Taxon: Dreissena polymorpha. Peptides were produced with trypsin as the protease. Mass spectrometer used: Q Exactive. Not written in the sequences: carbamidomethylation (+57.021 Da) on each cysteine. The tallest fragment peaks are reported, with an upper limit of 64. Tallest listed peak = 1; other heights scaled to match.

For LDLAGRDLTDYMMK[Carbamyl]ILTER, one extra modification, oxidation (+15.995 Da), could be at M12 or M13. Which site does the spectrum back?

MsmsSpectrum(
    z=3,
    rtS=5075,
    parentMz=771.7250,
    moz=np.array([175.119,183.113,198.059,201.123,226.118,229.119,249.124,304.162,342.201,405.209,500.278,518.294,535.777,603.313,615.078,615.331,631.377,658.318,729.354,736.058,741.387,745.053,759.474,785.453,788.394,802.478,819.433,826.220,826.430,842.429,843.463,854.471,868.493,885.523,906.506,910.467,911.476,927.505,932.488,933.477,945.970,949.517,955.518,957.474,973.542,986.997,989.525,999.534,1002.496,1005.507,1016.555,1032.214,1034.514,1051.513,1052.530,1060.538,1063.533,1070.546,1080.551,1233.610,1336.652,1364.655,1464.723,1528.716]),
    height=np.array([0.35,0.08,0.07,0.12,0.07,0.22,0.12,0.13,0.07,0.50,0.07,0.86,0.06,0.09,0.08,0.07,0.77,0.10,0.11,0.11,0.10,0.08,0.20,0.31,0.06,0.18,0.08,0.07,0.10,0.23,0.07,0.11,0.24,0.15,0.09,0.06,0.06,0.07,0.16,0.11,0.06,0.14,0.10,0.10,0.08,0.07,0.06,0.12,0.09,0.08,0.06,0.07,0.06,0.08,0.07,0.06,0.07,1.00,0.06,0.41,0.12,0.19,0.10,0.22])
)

The answer is M13, corresponding to LDLAGRDLTDYMM[Oxidation]K[Carbamyl]ILTER. y(7) at 949.517 and b(12) at 1364.655: consistent with M13, not with M12.

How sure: good
Interpreted peaks: y(1) (175.12), a(2) (201.12), b(2) (229.12), y(2) (304.16), b(3) (342.20), y(3) (405.21), y(4)-H2O (500.28), y(4) (518.29), b(10)^2+ (535.78), y(5) (631.38), b(7) (741.39), y(6)-NH3 (785.45), y(6) (802.48), b(8) (854.47), y(7)-NH3 (932.49), b(16)-H2O^2+ (945.97), y(7) (949.52), b(9) (955.52), b(17)^2+ (1005.51), y(8)-CH4SO (1016.56), y(17)-NH3^2+ (1034.51), b(10)-H2O (1052.53), y(8)-NH3 (1063.53), b(10) (1070.55), y(8) (1080.55), b(11) (1233.61), a(12) (1336.65), b(12) (1364.66)